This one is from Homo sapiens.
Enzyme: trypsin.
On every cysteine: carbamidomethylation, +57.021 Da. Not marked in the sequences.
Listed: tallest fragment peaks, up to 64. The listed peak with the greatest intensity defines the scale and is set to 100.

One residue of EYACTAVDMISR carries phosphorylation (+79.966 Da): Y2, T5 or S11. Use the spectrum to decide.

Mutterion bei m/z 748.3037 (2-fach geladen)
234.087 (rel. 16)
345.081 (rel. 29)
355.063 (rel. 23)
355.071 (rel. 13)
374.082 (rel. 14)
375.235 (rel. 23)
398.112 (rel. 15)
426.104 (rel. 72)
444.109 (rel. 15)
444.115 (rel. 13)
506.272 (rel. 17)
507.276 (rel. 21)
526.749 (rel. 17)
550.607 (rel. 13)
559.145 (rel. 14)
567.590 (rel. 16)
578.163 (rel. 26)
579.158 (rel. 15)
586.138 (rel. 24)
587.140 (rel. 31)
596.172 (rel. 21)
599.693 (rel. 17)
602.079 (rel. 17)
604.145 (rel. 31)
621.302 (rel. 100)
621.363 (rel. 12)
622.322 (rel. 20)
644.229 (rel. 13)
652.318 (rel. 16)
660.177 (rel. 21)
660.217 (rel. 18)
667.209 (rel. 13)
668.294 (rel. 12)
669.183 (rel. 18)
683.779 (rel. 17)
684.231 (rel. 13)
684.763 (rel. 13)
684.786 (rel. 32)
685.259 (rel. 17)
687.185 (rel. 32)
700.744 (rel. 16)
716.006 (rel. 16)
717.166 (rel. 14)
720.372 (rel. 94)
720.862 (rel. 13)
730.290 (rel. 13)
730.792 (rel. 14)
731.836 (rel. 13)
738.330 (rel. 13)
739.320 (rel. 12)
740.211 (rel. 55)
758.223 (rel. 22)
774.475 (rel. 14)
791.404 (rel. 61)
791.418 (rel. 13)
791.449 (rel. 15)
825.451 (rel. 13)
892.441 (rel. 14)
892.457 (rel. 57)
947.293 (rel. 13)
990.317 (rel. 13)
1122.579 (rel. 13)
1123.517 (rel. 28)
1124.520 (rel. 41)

The modified residue is Y2: EY(+79.97)ACTAVDMISR. Checked against b4 at 604.145, y8 at 892.457 and y10 at 1123.517: Y2 fits, no fit for T5. Placement on Y2 fits y5 at 621.302, y6 at 720.372 and y7 at 791.404; placement on S11 does not.

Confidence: secure
Interpreted peaks: [(375.24, "y3"), (506.27, "y4"), (621.30, "y5"), (720.37, "y6"), (791.40, "y7"), (892.46, "y8"), (526.75, "y9²⁺"), (1123.52, "y10"), (683.78, "y11²⁺"), (444.12, "b3"), (604.15, "b4"), (990.32, "b8"), (355.07, "b2-H2O"), (426.10, "b3-H2O"), (586.14, "b4-H2O"), (687.19, "b5-H2O"), (758.22, "b6-H2O"), (345.08, "a2")]